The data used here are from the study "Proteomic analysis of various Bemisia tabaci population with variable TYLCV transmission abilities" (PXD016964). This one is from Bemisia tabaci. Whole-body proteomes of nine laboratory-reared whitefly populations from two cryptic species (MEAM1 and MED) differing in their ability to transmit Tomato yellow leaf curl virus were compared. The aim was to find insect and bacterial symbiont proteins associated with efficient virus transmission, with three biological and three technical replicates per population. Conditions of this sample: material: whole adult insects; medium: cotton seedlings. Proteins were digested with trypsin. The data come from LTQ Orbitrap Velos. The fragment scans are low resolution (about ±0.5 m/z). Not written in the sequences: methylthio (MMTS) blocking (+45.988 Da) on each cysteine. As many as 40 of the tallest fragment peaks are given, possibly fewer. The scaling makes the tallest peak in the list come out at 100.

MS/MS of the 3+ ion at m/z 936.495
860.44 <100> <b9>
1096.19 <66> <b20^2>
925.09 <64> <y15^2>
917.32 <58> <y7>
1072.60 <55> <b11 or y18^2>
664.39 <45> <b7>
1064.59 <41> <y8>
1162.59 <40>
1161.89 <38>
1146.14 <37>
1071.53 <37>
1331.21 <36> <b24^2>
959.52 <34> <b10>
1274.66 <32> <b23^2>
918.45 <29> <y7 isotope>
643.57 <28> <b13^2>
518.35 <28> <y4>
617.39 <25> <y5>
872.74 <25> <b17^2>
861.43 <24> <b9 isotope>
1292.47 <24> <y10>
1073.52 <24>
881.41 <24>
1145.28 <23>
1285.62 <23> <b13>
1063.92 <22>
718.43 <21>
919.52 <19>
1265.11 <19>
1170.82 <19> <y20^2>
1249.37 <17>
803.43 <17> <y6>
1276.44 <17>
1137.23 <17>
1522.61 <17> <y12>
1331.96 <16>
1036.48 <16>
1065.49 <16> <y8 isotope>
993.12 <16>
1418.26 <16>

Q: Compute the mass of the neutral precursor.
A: 2806.463 Da = 3 × (m/z − 1.00728).

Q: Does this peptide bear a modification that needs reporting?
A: None.

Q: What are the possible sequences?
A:
  APADLPVPVVINVTENNFNWVEELK: 99%